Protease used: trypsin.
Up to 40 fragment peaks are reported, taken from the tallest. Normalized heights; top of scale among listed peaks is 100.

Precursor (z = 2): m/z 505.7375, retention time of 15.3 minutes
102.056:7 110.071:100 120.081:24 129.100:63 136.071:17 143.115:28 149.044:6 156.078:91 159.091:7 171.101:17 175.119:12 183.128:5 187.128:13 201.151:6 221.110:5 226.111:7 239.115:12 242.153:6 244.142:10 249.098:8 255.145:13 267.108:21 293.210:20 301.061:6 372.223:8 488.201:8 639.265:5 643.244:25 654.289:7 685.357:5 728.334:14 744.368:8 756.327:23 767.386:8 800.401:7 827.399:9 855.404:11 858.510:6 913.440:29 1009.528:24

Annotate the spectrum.
102.06: immonium E | 110.07: immonium H | 120.08: immonium F | 156.08: y(1) | 239.12: a(2) | 249.10: b(2)-H2O | 255.15: y(2) | 267.11: b(2) | 643.24: b(6) | 728.33: a(7) | 744.37: y(7) | 756.33: b(7) | 827.40: a(8) | 855.40: b(8)

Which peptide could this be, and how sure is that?
HEGGFDLVH
Certainty: fairly confident

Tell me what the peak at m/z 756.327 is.
For m/z 756.327, the assignment is b(7): the first 7 residues (HEGGFDL), charge 1+.

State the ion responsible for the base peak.
The signal at m/z 110.071 corresponds to immonium H, namely the immonium ion of histidine.

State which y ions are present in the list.
y1, y2 and y7.

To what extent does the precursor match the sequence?
By calculation the m/z is 505.7381, which means an error of -1.3 ppm.